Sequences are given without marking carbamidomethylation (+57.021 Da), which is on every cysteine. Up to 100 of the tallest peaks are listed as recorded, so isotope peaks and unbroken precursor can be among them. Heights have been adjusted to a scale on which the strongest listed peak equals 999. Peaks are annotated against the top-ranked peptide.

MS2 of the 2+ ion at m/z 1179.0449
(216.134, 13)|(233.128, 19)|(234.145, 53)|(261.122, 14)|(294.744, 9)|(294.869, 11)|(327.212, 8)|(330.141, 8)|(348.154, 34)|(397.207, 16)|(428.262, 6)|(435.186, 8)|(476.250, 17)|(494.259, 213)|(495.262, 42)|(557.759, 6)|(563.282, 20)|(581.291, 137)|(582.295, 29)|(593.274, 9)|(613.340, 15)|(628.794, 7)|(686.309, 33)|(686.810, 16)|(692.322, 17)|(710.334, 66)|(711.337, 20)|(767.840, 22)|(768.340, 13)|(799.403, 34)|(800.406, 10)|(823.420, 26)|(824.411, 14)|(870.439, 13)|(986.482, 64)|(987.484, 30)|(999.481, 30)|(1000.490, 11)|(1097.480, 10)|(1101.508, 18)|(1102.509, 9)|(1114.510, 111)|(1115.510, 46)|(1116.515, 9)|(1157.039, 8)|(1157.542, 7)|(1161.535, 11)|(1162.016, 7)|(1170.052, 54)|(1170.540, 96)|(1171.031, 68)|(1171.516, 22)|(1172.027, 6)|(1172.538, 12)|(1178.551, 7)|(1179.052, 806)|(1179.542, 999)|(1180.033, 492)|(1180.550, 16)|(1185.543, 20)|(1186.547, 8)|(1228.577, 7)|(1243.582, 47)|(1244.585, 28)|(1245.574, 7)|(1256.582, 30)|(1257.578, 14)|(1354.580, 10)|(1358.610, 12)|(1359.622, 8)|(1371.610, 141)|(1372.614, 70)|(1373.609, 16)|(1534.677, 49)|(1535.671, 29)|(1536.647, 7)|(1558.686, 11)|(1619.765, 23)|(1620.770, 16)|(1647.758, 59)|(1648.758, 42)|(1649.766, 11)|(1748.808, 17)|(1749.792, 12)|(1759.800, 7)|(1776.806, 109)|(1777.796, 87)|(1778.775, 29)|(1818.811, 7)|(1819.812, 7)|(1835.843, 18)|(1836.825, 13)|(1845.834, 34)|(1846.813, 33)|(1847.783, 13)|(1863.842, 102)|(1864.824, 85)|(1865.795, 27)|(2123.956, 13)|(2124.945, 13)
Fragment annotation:
216.134 → y2-H2O
233.128 → internal PY-CO
234.145 → y2
261.122 → internal PY
327.212 → b3
348.154 → internal SPY
397.207 → y3
428.262 → b4
435.186 → internal SPYS
476.250 → y4-H2O
494.259 → y4
495.262 → y4 iso1
557.759 → b11 2+
563.282 → y5-H2O
581.291 → y5
582.295 → y5 iso1
593.274 → b12 2+
613.340 → b6
628.794 → b13 2+
686.309 → b14 2+
686.810 → b14 2+ iso1
692.322 → y6-H2O
710.334 → y6
711.337 → y6 iso1
767.840 → b15 2+
768.340 → b15 2+ iso1
799.403 → b8
800.406 → b8 iso1
823.420 → y7
870.439 → b9
986.482 → y8
987.484 → y8 iso1
999.481 → b10
1000.490 → b10 iso1
1097.480 → b11-NH3
1101.508 → y9
1102.509 → y9 iso1
1114.510 → b11
1115.510 → b11 iso1
1116.515 → b11 iso2
1170.052 → prec-H2O 2+
1170.540 → prec-NH3 2+
1172.538 → y10
1179.052 → prec 2+
1185.543 → b12
1186.547 → b12 iso1
1243.582 → y11
1244.585 → y11 iso1
1256.582 → b13
1257.578 → b13 iso1
1354.580 → b14-NH3
1358.610 → y12
1359.622 → y12 iso1
1371.610 → b14
1372.614 → b14 iso1
1373.609 → b14 iso2
1534.677 → b15
1535.671 → b15 iso1
1558.686 → y14
1619.765 → a16
1620.770 → a16 iso1
1647.758 → b16
1648.758 → b16 iso1
1649.766 → b16 iso2
1748.808 → a17
1776.806 → b17
1777.796 → b17 iso1
1835.843 → a18
1845.834 → b18-H2O
1846.813 → b18-NH3
1863.842 → b18
2123.956 → b20
2124.945 → b20 iso1
Possible sequences:
1. RVATGQGEAEDAADYIESPYSK, probability 0.99
Mods: none; Monoisotopic mass: 2356.0819 Da; Precursor mass error: -2.8 ppm; Intensity explained: 63%; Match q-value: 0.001; Protein: Putative lipoprotein (PBR_0668, D8DZR1); Location: 308-329; Protein's organism: Segatella baroniae; Specificity: one end was not made by the enzyme; Residues the ladder does not order: R1-A3, G5-Q6, G7-E8, S21-K22

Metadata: Sample organism: Segatella baroniae B14. Conditions of this sample: strain: B14; material: cells; medium: M2-B. Digestion protease: trypsin. Recorded with HCD fragmentation (instrument: Q Exactive HF).